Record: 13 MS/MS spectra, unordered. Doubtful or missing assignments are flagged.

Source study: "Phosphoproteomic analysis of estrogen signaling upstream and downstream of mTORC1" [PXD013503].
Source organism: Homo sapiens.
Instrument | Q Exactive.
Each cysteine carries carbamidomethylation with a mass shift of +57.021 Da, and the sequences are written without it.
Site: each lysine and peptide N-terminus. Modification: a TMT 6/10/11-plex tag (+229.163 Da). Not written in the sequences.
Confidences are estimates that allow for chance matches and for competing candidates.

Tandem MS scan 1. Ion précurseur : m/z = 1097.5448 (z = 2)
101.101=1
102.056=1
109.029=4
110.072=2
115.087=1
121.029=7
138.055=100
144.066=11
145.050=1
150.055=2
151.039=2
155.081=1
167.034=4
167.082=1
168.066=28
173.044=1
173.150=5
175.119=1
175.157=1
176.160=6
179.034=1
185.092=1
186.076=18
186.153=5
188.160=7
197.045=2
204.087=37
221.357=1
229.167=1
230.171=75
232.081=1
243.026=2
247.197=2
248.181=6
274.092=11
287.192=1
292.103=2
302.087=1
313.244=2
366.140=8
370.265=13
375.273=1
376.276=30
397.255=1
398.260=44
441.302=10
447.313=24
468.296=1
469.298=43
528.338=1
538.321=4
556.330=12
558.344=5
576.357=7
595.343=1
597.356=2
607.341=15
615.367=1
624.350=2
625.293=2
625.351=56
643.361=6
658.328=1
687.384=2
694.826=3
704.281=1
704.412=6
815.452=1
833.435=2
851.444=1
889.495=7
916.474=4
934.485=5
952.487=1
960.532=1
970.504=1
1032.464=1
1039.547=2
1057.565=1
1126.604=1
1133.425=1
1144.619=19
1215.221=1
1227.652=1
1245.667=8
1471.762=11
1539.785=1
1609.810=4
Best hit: PAASS(ph)PETPSAGQQEAK
Estimated probability: 0.98
Other possibilities: nothing close
Peak labels:
y1 376.276
y2 447.313
y3 576.357
y4 704.412
y6 889.495
y7 960.532
y9 1144.619
y10 1245.667
y12 1471.762
b2 398.260
b3 469.298
b4 556.330
y3-H2O 558.344
y4-NH3 687.384
y5-NH3 815.452
y9-H2O 1126.604
y10-H2O 1227.652
b4-H2O 538.321
b5-H3PO4 625.351
b7-H3PO4 851.444
b8-H3PO4 952.487
b8-H2O 1032.464
a2 370.265
a3 441.302
a4 528.338
int(PS-H2O) 167.082
int(PS) 185.092
imm. E 102.056
cleaved tag 230.171

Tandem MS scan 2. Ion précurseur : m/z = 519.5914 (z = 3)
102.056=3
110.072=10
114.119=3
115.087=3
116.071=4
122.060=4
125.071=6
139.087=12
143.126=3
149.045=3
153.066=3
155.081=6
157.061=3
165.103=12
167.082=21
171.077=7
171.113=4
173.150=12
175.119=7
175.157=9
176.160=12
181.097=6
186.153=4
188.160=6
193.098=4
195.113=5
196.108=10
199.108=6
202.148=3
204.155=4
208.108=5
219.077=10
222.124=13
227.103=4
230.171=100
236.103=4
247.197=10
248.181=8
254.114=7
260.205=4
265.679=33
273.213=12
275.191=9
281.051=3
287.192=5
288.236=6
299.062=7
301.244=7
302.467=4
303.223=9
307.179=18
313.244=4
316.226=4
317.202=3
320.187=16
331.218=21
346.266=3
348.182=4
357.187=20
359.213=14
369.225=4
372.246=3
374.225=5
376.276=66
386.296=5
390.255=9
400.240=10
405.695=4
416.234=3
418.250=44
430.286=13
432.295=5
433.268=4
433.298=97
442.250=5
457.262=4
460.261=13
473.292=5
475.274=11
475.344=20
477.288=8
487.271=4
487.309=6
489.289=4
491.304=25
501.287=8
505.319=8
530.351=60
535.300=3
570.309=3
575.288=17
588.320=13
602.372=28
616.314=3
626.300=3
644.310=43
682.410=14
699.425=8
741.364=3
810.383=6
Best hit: ETDS(ph)PSTPGK
Estimated probability: 0.90
Other possibilities: nothing close
Peak labels:
y1 376.276
y2 433.298
y3 530.351
y3^2 265.679
b1 359.213
b2 460.261
b3 575.288
b2-H2O 442.250
b4-H3PO4 644.310
b5-H3PO4 741.364
a1 331.218
imm. E 102.056
cleaved tag 230.171

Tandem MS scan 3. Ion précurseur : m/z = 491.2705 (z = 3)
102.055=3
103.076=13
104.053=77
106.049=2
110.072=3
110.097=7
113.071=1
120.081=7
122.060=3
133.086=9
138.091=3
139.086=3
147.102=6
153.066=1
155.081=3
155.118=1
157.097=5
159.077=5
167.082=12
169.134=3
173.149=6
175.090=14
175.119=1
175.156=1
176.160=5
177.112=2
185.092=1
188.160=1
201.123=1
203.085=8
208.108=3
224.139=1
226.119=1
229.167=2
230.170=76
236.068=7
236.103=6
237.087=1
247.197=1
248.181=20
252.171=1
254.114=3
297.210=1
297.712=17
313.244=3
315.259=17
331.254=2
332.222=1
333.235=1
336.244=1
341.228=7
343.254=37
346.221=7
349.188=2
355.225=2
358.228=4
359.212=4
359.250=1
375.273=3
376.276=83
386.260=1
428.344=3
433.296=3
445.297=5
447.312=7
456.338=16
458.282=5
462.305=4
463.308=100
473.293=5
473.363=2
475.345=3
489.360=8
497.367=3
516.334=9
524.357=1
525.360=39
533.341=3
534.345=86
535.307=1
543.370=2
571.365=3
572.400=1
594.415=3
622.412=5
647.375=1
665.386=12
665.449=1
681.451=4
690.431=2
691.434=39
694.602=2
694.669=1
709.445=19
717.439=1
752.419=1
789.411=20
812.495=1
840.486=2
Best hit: ILS(ph)PSMASK
Estimated probability: 0.98
Other possibilities: nothing close
Peak labels:
y1 376.276
y2 463.308
y3 534.345
y4 665.386
y5 752.419
b1 343.254
b2 456.338
y1-NH3 359.250
y2-H2O 445.297
y3-H2O 516.334
y4-H2O 647.375
b3-H3PO4 525.360
b4-H3PO4 622.412
b5-H3PO4 709.445
b5-H2O 789.411
b6-H3PO4 840.486
a1 315.259
a2 428.344
int(PS-CO) 157.097
int(AS) 159.077
int(PS-H2O) 167.082
int(MA-CO) 175.090
int(PS) 185.092
int(MA) 203.085
imm. M 104.053
cleaved tag 230.170

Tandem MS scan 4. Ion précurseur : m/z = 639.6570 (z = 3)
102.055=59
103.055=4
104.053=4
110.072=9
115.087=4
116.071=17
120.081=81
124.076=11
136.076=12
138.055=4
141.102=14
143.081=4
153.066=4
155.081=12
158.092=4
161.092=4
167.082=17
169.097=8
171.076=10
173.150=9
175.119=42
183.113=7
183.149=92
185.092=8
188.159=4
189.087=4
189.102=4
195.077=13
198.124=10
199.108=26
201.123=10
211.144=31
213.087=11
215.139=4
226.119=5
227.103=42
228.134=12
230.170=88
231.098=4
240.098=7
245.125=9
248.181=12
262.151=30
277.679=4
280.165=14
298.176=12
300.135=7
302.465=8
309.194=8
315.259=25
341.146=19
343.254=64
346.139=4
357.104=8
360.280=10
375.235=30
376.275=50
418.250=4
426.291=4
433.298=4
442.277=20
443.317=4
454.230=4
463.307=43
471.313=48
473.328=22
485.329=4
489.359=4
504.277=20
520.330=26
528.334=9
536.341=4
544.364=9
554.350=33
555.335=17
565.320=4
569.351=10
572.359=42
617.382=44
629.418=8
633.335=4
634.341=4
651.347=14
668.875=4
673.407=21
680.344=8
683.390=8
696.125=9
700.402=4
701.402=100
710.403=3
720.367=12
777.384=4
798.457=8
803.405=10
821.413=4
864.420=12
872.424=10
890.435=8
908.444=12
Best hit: LQTEPLSTS(ph)FEISR
Estimated probability: 0.80
Other possibilities: LQTEPLS(ph)TSFEISR (0.10); LQTEPLST(ph)SFEISR (0.05)
Localization is not certain.
Peak labels for the leading candidate:
y1 175.119
y2 262.151
y3 375.235
y4 504.277
y5 651.347
b1 343.254
b2 471.313
b3 572.359
b4 701.402
b5 798.457
y1-NH3 158.092
y2-NH3 245.125
y5-H2O 633.335
y6-H3PO4 720.367
y7-H3PO4 821.413
y8-H3PO4 908.444
b3-H2O 554.350
b3-NH3 555.335
b4-H2O 683.390
a1 315.259
a2 443.317
a3 544.364
a4 673.407
int(PLS-H2O) 280.165
int(PLS) 298.176
imm. E 102.055
imm. F 120.081
cleaved tag 230.170

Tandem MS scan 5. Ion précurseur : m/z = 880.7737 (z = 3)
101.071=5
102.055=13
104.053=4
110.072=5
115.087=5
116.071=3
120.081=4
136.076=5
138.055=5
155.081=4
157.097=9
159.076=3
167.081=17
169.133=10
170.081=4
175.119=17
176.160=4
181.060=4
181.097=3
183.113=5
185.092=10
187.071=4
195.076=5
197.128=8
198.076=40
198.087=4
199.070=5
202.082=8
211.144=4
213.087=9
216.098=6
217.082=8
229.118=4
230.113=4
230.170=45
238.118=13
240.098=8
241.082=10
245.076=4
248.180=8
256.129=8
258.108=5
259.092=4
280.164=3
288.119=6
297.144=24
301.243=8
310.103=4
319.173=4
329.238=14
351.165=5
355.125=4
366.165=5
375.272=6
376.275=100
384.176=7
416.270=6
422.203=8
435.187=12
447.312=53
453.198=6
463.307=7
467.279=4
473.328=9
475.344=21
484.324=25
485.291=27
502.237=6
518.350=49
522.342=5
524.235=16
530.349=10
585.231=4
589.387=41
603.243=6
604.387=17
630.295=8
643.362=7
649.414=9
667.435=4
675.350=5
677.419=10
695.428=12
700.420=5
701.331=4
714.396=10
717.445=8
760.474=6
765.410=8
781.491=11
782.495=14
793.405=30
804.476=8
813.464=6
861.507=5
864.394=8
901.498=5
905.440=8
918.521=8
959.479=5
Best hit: none found

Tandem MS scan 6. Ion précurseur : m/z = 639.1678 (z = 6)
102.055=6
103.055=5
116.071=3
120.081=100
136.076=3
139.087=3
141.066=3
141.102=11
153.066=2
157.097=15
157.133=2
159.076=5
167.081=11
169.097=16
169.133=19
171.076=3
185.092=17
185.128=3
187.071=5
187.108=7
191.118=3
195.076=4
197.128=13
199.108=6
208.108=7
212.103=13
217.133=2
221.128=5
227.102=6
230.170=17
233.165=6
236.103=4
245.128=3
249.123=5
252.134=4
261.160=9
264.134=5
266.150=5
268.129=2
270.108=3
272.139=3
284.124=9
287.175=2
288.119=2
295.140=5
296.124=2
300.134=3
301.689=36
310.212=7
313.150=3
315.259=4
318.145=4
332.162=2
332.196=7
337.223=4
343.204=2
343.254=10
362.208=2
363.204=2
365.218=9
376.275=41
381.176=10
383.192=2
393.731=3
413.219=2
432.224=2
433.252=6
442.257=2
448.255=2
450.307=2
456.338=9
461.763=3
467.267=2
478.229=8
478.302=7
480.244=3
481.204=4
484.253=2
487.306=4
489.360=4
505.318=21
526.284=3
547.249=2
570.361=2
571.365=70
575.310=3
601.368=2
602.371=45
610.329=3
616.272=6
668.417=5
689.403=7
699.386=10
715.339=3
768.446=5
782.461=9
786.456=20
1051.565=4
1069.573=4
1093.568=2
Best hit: no peptide assigned

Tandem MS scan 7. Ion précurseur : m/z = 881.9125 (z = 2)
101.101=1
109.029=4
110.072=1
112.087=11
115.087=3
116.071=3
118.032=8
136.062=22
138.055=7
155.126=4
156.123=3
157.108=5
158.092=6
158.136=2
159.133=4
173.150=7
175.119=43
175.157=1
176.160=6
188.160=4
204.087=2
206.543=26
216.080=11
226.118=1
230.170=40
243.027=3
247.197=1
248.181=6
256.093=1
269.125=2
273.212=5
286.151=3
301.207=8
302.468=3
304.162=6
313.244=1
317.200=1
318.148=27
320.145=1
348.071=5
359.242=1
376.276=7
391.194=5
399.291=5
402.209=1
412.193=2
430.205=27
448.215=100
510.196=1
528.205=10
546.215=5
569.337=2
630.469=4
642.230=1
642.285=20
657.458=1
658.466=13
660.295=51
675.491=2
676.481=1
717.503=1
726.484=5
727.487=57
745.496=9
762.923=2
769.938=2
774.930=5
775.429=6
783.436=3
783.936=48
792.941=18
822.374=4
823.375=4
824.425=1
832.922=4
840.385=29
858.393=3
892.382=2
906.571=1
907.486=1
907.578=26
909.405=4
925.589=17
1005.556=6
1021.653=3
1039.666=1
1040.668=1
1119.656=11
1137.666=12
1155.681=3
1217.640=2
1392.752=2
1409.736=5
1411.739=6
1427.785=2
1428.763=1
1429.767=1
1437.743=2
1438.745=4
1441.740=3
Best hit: AKS(ph)PT(ph)PDGSER
Estimated probability: 0.99
Other possibilities: nothing close
Peak labels:
y1 175.119
y2 304.162
y3 391.194
y4 448.215
y6 660.295
b1 301.207
b2 658.466
y1-H2O 157.108
y1-NH3 158.092
y2-H2O 286.151
y4-H2O 430.205
y5-NH3 546.215
y6-H2O 642.285
y8-H3PO4 840.385
b3-H3PO4 727.487
b5-H3PO4 1005.556
b7-H3PO4 1217.640
a1 273.212
a2 630.469
precursor-H3PO4^2 832.922
imm. R-NH3 112.087
cleaved tag 230.170

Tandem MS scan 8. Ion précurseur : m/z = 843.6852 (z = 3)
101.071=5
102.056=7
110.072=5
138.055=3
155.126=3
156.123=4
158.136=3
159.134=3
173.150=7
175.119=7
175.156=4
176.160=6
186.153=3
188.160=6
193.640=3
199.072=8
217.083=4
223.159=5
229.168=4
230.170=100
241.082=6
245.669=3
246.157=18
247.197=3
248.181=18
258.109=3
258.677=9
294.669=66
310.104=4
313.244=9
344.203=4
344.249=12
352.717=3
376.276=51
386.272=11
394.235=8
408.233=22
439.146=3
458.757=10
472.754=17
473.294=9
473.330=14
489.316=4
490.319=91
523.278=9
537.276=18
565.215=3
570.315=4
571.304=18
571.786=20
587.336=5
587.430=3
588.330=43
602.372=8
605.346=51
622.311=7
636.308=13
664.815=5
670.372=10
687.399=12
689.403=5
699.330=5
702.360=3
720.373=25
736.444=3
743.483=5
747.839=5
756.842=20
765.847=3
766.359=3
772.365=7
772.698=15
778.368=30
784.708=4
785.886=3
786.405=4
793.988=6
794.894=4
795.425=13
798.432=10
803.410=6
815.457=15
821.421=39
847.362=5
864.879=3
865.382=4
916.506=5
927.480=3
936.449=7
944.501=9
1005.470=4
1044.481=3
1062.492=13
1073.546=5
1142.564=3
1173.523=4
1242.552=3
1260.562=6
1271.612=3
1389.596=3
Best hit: RSDVQEES(ph)EGS(ph)DTDDNK
Estimated probability: 0.98
Other possibilities: nothing close
Peak labels:
y1 376.276
y2 490.319
y3 605.346
y4 720.373
y5 821.421
y6 936.449
b1 386.272
b1^2 193.640
b3 588.330
b3^2 294.669
b4 687.399
b4^2 344.203
b5 815.457
b5^2 408.233
b6 944.501
b6^2 472.754
b7 1073.546
b7^2 537.276
y3-H2O 587.336
y4-H2O 702.360
y5-H2O 803.410
y7-H3PO4 1005.470
y8-H3PO4 1062.492
b3-H2O 570.315
b3-NH3 571.304
b4-NH3 670.372
b5-NH3 798.432
b6-NH3 927.480
b8-H3PO4 1142.564
b8-H3PO4^2 571.786
b9-H3PO4 1271.612
b9-H3PO4^2 636.308
b10-H3PO4^2 664.815
a6 916.506
int(DT-H2O) 199.072
int(DT) 217.083
int(QE) 258.109
imm. Q 101.071
imm. E 102.056
cleaved tag 230.170

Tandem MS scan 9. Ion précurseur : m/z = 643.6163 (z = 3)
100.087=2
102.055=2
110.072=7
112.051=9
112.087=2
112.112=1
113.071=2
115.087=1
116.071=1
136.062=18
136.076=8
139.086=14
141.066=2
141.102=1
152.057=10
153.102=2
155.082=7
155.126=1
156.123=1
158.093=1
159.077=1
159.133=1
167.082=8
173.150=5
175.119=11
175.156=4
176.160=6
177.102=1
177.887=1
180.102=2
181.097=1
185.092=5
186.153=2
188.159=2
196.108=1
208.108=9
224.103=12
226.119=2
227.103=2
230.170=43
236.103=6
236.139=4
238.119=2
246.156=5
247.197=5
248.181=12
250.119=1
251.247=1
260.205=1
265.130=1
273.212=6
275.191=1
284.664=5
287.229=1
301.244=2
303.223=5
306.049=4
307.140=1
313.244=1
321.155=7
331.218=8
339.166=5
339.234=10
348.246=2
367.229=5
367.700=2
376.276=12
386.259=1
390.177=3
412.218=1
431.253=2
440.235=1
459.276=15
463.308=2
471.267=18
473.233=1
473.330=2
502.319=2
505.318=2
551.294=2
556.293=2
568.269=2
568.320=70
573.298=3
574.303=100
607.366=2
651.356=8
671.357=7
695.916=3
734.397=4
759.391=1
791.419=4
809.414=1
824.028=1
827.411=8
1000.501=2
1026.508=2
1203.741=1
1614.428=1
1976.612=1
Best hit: TQDPSS(ph)PGTT(ph)PPQAR
Estimated probability: 0.70
Other possibilities: TQDPS(ph)SPGTT(ph)PPQAR (0.20); TQDPSS(ph)PGT(ph)TPPQAR (0.05)
Localization is not certain.
Peak labels for the leading candidate:
y1 175.119
y2 246.156
y4 471.267
y4^2 236.139
y5 568.320
y5^2 284.664
b1 331.218
b2 459.276
b3 574.303
b4 671.357
y1-NH3 158.093
y5-NH3 551.294
y6-H3PO4 651.356
b3-H2O 556.293
b6-H3PO4 827.411
a1 303.223
int(GT-H2O) 141.066
int(PG) 155.082
int(GT) 159.077
int(PS-H2O) 167.082
int(PS) 185.092
int(PQ) 226.119
imm. R-NH3 112.087
cleaved tag 230.170

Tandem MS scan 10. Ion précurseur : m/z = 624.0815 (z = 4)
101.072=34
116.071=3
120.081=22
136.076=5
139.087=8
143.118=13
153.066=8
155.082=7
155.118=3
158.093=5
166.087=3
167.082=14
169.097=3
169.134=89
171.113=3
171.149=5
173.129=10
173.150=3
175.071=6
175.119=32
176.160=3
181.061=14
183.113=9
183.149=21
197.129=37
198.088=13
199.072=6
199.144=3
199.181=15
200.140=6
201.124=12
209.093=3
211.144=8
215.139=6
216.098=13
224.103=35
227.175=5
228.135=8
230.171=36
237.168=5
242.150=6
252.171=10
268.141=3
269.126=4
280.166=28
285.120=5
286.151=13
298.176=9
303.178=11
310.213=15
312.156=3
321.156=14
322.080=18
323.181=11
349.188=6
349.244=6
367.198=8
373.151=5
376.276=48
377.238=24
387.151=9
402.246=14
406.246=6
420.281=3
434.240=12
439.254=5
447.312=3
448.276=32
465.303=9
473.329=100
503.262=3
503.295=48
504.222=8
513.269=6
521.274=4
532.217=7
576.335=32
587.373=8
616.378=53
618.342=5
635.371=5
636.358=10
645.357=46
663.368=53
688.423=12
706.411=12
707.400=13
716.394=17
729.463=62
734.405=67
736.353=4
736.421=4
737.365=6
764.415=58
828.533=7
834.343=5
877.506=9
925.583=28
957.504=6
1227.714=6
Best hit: unknown

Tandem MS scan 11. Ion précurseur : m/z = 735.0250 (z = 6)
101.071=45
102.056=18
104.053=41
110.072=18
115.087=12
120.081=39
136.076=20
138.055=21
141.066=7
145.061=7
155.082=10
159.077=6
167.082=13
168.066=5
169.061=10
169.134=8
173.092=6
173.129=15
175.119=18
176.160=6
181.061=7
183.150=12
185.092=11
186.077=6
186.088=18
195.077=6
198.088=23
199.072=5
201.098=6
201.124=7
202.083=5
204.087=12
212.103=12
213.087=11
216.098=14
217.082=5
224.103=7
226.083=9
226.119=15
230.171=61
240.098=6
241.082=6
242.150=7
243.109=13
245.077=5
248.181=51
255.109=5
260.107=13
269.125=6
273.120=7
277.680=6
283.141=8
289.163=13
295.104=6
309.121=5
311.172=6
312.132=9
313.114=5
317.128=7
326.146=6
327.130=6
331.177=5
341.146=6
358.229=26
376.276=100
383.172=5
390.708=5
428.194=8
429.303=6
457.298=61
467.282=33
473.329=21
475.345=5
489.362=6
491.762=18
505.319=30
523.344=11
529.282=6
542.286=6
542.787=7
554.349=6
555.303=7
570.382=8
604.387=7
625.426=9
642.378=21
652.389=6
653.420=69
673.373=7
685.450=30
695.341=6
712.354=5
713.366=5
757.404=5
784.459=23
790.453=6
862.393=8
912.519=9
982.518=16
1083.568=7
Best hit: none found

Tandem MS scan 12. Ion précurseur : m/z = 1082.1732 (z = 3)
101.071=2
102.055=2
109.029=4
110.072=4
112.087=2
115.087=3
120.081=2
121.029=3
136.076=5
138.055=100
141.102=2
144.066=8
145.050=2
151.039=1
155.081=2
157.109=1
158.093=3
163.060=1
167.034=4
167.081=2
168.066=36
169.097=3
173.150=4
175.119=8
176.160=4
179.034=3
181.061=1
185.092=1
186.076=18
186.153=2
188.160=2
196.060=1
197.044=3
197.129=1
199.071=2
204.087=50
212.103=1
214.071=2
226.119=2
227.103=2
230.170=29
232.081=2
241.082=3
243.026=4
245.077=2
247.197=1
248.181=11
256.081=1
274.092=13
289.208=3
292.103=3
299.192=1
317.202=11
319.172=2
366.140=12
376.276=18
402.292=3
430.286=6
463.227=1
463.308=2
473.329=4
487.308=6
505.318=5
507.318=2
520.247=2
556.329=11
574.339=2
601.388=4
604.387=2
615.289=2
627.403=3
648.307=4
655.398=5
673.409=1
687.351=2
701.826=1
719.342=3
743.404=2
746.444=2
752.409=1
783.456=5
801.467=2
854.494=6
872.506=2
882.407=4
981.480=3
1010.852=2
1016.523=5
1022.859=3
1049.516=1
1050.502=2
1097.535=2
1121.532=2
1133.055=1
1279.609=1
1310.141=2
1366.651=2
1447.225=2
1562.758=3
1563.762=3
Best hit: no confident match

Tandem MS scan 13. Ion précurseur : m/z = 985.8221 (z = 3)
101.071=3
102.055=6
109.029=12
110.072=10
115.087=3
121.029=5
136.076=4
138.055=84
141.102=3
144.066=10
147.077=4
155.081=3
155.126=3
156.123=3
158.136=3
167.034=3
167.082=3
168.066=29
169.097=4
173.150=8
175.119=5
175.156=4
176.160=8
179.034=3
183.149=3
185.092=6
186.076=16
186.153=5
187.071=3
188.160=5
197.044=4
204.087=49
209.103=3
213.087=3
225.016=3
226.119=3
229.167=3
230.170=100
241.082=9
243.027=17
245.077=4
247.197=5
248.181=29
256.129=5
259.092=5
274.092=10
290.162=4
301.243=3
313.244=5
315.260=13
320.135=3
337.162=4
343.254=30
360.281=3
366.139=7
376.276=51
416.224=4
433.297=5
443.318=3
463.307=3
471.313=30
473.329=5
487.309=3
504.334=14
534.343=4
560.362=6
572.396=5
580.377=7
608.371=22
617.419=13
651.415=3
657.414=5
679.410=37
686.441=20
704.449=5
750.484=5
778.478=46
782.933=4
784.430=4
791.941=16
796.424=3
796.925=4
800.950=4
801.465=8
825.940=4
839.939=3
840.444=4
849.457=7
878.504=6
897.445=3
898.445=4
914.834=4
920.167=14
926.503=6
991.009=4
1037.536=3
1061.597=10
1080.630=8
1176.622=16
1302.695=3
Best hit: none found